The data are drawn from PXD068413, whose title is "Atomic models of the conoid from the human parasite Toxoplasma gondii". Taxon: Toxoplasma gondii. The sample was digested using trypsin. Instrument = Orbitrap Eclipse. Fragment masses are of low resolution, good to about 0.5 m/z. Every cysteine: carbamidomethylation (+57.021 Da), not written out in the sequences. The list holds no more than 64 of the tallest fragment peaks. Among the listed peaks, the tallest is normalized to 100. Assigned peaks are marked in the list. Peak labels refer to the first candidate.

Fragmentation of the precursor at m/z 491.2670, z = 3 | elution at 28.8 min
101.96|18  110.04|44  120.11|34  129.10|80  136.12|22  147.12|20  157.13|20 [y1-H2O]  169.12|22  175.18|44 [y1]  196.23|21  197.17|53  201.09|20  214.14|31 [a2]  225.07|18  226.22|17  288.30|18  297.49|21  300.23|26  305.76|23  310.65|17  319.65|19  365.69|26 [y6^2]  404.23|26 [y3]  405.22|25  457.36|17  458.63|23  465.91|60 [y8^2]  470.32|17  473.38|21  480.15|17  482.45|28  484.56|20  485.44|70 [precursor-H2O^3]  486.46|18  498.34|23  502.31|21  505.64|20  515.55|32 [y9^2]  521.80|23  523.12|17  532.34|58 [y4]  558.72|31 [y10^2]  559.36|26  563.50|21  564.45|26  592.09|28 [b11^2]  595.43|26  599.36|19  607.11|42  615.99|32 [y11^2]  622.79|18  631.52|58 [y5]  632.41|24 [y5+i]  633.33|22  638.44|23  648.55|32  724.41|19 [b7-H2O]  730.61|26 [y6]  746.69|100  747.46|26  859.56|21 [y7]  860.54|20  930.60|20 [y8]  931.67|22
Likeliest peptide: QINSVAEVVKNDR (prob. 99%)
Share of listed intensity explained: 34%
Bond coverage: 11 of 12
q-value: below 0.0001
Protein match: Rhoptry neck protein 2 (RON2, B6KV60)
Position in protein: 1054-1066
Species: Toxoplasma gondii